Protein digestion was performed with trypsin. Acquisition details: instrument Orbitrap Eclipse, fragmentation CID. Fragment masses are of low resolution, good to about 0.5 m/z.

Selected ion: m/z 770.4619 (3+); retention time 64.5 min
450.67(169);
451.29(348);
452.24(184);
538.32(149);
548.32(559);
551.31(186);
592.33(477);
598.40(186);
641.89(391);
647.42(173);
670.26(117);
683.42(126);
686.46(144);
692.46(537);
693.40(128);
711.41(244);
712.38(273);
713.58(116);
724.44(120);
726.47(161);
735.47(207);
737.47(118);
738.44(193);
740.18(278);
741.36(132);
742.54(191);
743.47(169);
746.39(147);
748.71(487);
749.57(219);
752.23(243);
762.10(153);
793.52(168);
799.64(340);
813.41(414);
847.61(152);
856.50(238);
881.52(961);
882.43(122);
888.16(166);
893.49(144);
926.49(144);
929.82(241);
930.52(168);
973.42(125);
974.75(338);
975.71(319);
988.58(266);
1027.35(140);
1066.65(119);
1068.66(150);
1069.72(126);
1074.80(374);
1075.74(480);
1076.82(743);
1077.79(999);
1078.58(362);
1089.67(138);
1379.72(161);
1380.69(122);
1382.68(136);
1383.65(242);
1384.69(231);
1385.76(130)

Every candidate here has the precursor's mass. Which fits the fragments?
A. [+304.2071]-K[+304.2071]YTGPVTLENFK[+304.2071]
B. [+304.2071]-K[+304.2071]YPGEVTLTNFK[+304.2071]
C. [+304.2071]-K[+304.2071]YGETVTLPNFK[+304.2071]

B: [+304.2071]-K[+304.2071]YPGEVTLTNFK[+304.2071].

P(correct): 99%
Peak assignments: 450.67 (b2++), 451.29 (y1), 592.33 (b5++), 598.40 (y2), 641.89 (b6++), 683.42 (b7-H2O++), 692.46 (b7++), 712.38 (y3), 713.58 (y3 M+1), 737.47 (b1), 748.71 (b8++), 799.64 (b9++), 813.41 (y4), 847.61 (b10-H2O++), 856.50 (b10++), 926.49 (y5), 930.52 (b11++), 1383.65 (b7), 1384.69 (b7 M+1)